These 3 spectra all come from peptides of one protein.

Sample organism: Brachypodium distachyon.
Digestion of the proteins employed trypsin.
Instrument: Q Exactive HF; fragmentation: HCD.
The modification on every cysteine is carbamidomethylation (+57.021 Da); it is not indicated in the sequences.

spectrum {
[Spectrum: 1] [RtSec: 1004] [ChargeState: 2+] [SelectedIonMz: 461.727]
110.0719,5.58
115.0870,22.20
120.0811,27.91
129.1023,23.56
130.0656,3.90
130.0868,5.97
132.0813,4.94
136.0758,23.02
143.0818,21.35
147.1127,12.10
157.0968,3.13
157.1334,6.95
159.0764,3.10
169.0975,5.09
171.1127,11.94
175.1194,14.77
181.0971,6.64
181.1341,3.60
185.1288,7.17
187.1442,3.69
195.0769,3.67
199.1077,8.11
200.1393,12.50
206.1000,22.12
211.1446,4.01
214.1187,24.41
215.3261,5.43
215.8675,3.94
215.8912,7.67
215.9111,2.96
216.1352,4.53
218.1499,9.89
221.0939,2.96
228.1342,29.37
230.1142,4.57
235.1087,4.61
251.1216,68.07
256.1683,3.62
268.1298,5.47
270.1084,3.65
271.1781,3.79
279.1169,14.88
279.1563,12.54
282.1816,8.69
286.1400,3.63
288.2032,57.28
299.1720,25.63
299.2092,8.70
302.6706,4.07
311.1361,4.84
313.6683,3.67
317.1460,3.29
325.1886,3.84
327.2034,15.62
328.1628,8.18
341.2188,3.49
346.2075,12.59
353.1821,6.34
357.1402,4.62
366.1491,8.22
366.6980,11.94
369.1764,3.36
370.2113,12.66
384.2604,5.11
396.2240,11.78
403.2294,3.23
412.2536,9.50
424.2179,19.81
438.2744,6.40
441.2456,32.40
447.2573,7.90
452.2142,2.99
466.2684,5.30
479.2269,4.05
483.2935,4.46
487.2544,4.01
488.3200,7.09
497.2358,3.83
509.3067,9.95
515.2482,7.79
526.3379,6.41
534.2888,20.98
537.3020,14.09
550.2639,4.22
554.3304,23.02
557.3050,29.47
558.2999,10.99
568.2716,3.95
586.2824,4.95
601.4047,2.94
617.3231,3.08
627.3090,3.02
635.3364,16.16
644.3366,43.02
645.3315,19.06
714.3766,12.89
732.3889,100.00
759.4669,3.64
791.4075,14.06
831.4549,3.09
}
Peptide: MFSPGN[Deamidated]LR, 99%
Fragment ions: 175.1194 (y1); 288.2032 (y2); 403.2294 (y3); 557.3050 (y5); 279.1563 (y5^2); 644.3366 (y6); 791.4075 (y7); 279.1169 (b2); 366.1491 (b3); 271.1781 (y2-NH3); 627.3090 (y6-NH3); 313.6683 (y6-H2O^2); 251.1216 (a2); 270.1084 (internal PGN[Deamidated]); 286.1400 (internal GN[Deamidated]L); 357.1402 (internal SPGN[Deamidated]); 120.0811 (immonium F)

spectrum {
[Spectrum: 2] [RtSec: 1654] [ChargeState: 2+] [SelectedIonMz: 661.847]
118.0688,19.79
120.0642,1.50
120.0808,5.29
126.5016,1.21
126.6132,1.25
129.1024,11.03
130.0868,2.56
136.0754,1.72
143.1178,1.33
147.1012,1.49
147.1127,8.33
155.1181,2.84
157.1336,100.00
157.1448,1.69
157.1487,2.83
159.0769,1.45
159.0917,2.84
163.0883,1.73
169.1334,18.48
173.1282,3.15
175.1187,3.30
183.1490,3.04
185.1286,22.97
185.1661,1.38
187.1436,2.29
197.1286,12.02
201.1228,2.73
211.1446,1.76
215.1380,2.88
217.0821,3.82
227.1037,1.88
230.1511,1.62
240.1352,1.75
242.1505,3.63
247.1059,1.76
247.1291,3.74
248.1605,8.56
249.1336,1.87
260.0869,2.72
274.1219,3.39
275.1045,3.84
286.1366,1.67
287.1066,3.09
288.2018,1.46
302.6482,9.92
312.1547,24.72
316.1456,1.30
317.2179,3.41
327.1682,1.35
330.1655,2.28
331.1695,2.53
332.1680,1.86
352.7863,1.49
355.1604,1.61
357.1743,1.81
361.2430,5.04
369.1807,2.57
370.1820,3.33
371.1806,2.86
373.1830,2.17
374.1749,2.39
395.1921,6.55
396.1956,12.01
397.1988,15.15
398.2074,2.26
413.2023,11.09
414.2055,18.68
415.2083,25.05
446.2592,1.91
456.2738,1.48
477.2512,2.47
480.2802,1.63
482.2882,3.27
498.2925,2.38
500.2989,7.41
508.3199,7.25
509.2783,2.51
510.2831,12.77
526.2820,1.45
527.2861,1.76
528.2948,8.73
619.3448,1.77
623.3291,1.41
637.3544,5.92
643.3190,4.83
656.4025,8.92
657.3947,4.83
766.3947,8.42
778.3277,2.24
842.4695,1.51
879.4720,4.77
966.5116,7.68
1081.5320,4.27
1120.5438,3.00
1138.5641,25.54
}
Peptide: AIGDSLEEFLTK, 99%
Fragment ions: 147.1127 (y1); 248.1605 (y2); 361.2430 (y3); 508.3199 (y4); 637.3544 (y5); 766.3947 (y6); 879.4720 (y7); 966.5116 (y8); 1081.5320 (y9); 1138.5641 (y10); 185.1286 (b2); 242.1505 (b3); 357.1743 (b4); 129.1024 (y1-H2O); 130.0868 (y1-NH3); 230.1511 (y2-H2O); 619.3448 (y5-H2O); 1120.5438 (y10-H2O); 157.1336 (a2); 260.0869 (internal GDS); 286.1366 (internal IGD); 312.1547 (internal SLE-H2O); 330.1655 (internal SLE); 120.0808 (immonium F)

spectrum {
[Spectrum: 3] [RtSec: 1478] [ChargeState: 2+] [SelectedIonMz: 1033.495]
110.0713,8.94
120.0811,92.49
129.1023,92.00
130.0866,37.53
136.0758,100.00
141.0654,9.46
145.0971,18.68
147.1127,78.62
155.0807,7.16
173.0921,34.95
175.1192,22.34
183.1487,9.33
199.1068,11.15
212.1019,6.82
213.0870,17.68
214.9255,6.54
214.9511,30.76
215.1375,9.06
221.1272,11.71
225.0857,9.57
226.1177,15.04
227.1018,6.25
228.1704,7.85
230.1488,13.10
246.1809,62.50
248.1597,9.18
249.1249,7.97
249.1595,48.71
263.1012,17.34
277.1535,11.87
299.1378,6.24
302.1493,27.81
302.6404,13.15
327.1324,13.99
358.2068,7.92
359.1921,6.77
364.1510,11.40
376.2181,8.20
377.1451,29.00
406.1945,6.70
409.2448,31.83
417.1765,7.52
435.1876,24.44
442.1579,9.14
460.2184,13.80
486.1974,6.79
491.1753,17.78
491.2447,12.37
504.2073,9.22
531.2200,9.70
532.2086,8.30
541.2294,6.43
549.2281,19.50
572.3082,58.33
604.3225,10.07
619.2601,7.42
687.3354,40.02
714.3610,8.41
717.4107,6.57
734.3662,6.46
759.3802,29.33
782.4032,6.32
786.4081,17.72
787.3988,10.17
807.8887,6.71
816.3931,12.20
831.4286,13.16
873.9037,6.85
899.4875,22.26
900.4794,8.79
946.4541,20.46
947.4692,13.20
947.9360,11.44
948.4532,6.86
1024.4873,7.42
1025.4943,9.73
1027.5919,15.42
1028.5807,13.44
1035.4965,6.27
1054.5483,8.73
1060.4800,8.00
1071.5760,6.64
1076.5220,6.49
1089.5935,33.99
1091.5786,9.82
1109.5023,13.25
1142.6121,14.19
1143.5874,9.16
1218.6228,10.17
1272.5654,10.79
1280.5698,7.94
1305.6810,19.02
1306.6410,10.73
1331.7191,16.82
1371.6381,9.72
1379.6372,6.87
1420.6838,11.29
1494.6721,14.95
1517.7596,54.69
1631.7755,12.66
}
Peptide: ATFDNPDYDKLVN[Deamidated]YYVK, 99%
Fragment ions: 147.1127 (y1); 246.1809 (y2); 409.2448 (y3); 572.3082 (y4); 687.3354 (y5); 786.4081 (y6); 899.4875 (y7); 1027.5919 (y8); 1142.6121 (y9); 1305.6810 (y10); 1420.6838 (y11); 1517.7596 (y12); 759.3802 (y12^2); 1631.7755 (y13); 816.3931 (y13^2); 873.9037 (y14^2); 173.0921 (b2); 435.1876 (b4); 549.2281 (b5); 1280.5698 (b11); 1379.6372 (b12); 1494.6721 (b13); 129.1023 (y1-H2O); 130.0866 (y1-NH3); 228.1704 (y2-H2O); 807.8887 (y13-NH3^2); 155.0807 (b2-H2O); 302.1493 (b3-H2O); 417.1765 (b4-H2O); 531.2200 (b5-H2O); 532.2086 (b5-NH3); 145.0971 (a2); 1024.4873 (precursor-H2O^2); 212.1019 (internal NP); 213.0870 (internal PD); 221.1272 (internal TF-CO); 249.1249 (internal TF); 263.1012 (internal FD); 299.1378 (internal YY-CO); 327.1324 (internal YY); 364.1510 (internal TFD); 377.1451 (internal FDN); 442.1579 (internal N[Deamidated]YY); 491.1753 (internal PDYD); 541.2294 (internal VN[Deamidated]YY); 120.0811 (immonium F); 136.0758 (immonium Y)

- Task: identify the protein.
  Sedoheptulose-1,7-bisphosphatase, chloroplastic (LOC100828873, I1HTG2).

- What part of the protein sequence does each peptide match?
  AIGDSLEEFLTK (72-83), MFSPGNLR (257-264), ATFDNPDYDKLVNYYVK (265-281).

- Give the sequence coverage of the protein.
  They cover 37 of 391 residues (9%).